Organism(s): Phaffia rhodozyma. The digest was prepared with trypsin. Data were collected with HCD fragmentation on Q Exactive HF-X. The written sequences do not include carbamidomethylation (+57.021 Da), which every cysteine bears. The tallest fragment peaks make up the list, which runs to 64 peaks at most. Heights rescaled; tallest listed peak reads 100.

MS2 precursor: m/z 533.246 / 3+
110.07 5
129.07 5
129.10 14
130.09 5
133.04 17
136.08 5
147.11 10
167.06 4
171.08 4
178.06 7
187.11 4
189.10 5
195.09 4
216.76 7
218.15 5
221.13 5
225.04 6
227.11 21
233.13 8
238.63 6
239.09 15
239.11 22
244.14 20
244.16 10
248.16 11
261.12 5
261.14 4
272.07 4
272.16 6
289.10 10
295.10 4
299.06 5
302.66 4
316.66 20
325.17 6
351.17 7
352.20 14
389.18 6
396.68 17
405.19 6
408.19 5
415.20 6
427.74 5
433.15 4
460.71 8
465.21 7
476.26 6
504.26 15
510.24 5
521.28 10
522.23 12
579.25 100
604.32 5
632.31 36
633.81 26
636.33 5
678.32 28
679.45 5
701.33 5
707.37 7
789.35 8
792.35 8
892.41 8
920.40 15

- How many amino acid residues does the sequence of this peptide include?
  It contains 14 residues.

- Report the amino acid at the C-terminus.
  Lysine (K)

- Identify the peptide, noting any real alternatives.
  SRPYQCQVGGGCTK
Confidence: confident

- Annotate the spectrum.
  579.25  y6
632.31  b5
678.32  y7
227.11  b2-NH3
244.14  b2
316.66  b5²⁺
396.68  b6²⁺
133.04  imm C(cam)
504.26  b4
920.40  b7
129.10  y1-H2O
522.23  y5
248.16  y2
289.10  int QC
147.11  y1
789.35  y8-NH3
460.71  b7²⁺
233.13  int PY-CO
892.41  a7
792.35  b6
465.21  y4
389.18  int PYQ
476.26  a4
261.12  int PY
136.08  imm Y
604.32  a5
130.09  y1-NH3
510.24  b8²⁺
408.19  y3